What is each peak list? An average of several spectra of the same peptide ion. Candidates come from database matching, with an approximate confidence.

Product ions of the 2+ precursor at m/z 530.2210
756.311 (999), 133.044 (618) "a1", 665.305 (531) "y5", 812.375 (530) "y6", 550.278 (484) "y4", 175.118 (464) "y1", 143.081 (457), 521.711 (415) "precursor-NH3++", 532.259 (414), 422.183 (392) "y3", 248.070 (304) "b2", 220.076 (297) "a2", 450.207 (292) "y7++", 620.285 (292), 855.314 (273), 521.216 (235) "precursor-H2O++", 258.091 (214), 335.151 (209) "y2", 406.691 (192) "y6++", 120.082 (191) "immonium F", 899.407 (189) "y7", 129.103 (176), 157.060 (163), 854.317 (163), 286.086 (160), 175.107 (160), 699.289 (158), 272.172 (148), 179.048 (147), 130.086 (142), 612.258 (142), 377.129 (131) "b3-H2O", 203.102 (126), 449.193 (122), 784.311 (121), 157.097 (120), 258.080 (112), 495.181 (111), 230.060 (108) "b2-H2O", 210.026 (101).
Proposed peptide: C[Carbamidomethyl]SFDKSC[Carbamidomethyl]R (99%)
Modifications: carbamidomethylation on C1 and carbamidomethylation on C7; Calculated mass: 1058.4274 Da; Protein: Keratin-associated protein 3-1 (KRTAP3-1, Q9BYR8); Taxon: Homo sapiens; Residues the ladder does not order: none

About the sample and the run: The material is from Homo sapiens. Precursor fragmentation: HCD.